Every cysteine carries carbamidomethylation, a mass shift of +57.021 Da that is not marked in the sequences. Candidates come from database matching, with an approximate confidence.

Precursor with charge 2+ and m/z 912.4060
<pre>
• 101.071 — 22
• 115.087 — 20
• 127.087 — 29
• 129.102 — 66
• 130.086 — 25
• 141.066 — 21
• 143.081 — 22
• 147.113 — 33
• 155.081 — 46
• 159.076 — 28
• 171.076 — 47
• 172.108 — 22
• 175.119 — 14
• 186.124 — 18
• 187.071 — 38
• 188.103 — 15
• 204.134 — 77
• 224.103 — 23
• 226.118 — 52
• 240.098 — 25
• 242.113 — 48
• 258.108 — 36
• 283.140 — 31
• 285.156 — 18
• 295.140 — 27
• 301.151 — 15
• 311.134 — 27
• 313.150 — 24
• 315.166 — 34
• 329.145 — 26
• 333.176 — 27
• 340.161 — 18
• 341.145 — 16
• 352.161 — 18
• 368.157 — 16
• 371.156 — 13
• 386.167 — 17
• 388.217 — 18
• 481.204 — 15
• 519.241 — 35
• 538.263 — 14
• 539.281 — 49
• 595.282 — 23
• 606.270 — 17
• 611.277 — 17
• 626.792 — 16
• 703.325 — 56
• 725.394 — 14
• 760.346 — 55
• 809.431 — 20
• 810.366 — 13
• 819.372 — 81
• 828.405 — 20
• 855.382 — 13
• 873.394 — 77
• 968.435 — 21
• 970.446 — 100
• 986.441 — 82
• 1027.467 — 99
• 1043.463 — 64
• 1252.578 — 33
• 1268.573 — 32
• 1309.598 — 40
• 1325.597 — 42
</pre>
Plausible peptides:
1. GEPGSAGPQGP[Oxidation]P[Oxidation]GPSGEEGK (35%)
2. GEP[Oxidation]GSAGPQGPP[Oxidation]GPSGEEGK (20%)
3. GEPGSAGP[Oxidation]QGPP[Oxidation]GPSGEEGK (15%)
Peak identities, assuming the first:
<pre>
• 101.071 — 22 imm(Q)
• 115.087 — 20 n/a
• 127.087 — 29 int PG-CO
• 129.102 — 66 y1-H2O
• 130.086 — 25 y1-NH3
• 141.066 — 21 n/a
• 143.081 — 22 int GP[Oxidation]-CO
• 147.113 — 33 y1
• 155.081 — 46 int PG
• 159.076 — 28 a2
• 171.076 — 47 int GP[Oxidation]
• 172.108 — 22 n/a
• 175.119 — 14 n/a
• 186.124 — 18 y2-H2O
• 187.071 — 38 b2
• 188.103 — 15 n/a
• 204.134 — 77 y2
• 224.103 — 23 int PGS-H2O
• 226.118 — 52 int PQ
• 240.098 — 25 n/a
• 242.113 — 48 int PGS
• 258.108 — 36 n/a
• 283.140 — 31 int GPQ
• 285.156 — 18 n/a
• 295.140 — 27 n/a
• 301.151 — 15 n/a
• 311.134 — 27 n/a
• 313.150 — 24 a4
• 315.166 — 34 y3-H2O
• 329.145 — 26 n/a
• 333.176 — 27 y3
• 340.161 — 18 int GPQG
• 341.145 — 16 b4
• 352.161 — 18 n/a
• 368.157 — 16 n/a
• 371.156 — 13 int EPGS
• 386.167 — 17 n/a
• 388.217 — 18 n/a
• 481.204 — 15 b6-H2O
• 519.241 — 35 y5
• 538.263 — 14 n/a
• 539.281 — 49 n/a
• 595.282 — 23 n/a
• 606.270 — 17 y6
• 611.277 — 17 n/a
• 626.792 — 16 n/a
• 703.325 — 56 y7
• 725.394 — 14 n/a
• 760.346 — 55 y8
• 809.431 — 20 n/a
• 810.366 — 13 y18-H2O^2
• 819.372 — 81 y18^2
• 828.405 — 20 n/a
• 855.382 — 13 y9-H2O
• 873.394 — 77 y9
• 968.435 — 21 y10-H2O
• 970.446 — 100 n/a
• 986.441 — 82 y10
• 1027.467 — 99 n/a
• 1043.463 — 64 y11
• 1252.578 — 33 n/a
• 1268.573 — 32 y13
• 1309.598 — 40 n/a
• 1325.597 — 42 y14
</pre>

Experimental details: Sample: Homo sapiens. The sample: material: normal palmar fascia explant tissue; clinical group: normal (carpal tunnel surgery control). Peptides were produced with trypsin as the protease. Measured on Q Exactive.